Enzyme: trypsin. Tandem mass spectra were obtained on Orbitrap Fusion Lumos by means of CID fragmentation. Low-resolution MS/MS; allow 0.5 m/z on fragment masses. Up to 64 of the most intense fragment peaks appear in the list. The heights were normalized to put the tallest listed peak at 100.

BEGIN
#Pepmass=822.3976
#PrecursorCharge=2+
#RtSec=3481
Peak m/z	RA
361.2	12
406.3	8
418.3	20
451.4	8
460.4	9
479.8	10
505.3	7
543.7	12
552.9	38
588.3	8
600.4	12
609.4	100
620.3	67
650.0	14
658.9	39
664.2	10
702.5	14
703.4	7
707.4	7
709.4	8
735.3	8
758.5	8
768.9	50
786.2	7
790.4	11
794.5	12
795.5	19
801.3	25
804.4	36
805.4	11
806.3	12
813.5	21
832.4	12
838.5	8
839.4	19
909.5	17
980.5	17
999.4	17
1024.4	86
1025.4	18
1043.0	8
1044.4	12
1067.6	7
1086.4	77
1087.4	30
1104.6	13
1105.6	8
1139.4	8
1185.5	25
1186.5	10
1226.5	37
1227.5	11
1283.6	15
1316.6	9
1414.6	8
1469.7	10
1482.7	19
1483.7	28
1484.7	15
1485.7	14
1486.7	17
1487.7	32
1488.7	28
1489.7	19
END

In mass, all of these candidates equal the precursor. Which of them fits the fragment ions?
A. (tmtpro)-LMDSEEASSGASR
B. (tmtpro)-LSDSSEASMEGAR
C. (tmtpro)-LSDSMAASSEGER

(tmtpro)-LSDSMAASSEGER (C). Compare the matched b and y ions: 5 for A, 11 for B and 17 for C.

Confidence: 0.99
Ion assignments: y3 361.2; b1 418.3; b2 505.3; b3 620.3; y6 664.2; b4 707.4; y7 735.3; y8 806.3; prec-H2O^2+ 813.5; b5 838.5; b6 909.5; b7 980.5; y10 1024.4; y10 isotope 1025.4; b8 1067.6; y11 1139.4; y12 1226.5; y12 isotope 1227.5; b10 1283.6; b12 1469.7